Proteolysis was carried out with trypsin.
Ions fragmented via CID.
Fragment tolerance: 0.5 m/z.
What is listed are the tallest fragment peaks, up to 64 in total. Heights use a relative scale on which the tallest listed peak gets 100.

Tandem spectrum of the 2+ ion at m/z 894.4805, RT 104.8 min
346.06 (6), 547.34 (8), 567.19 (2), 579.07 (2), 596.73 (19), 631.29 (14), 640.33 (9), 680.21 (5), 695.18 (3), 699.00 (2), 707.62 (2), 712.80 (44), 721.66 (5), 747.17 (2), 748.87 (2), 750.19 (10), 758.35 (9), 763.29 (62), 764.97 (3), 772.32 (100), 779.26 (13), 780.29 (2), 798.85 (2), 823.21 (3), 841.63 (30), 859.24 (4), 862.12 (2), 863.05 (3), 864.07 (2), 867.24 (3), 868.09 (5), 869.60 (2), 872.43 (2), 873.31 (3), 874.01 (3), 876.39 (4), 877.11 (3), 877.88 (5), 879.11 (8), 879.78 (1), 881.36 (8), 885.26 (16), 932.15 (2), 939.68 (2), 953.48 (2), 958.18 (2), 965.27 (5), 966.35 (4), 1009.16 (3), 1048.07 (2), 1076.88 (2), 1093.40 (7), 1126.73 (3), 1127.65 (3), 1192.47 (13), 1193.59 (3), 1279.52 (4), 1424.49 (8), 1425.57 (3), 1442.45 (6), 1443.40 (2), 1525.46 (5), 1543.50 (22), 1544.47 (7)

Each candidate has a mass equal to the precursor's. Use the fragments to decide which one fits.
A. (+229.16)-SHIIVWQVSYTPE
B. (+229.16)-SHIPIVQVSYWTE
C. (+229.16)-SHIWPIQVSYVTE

It's A: (+229.16)-SHIIVWQVSYTPE. b and y ion matches: 18 for A, 2 for B and 1 for C.

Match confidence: 0.99
Fragment assignments:
| m/z | ion |
|---|---|
| 772.32 | b11^2 |
| 763.29 | b11-18^2 |
| 712.80 | b10-18^2 |
| 1543.50 | b11 |
| 596.73 | b8^2 |
| 885.26 | parent-18^2 |
| 631.29 | b9-18^2 |
| 1192.47 | b8 |
| 779.26 | b5 |
| 640.33 | b9^2 |
| 547.34 | b7^2 |
| 1424.49 | b10-18 |
| 1544.47 | b11 M+1 |
| 1093.40 | b7 |
| 1442.45 | b10 |
| 346.06 | y3 |
| 965.27 | b6 |
| 680.21 | b4 |
| 1279.52 | b9 |
| 966.35 | b6 M+1 |
| 1009.16 | y8 |
| 823.21 | y7 |
| 695.18 | y6 |
| 1193.59 | b8 M+1 |
| 1443.40 | b10 M+1 |
| 567.19 | b3 |
| 780.29 | b5 M+1 |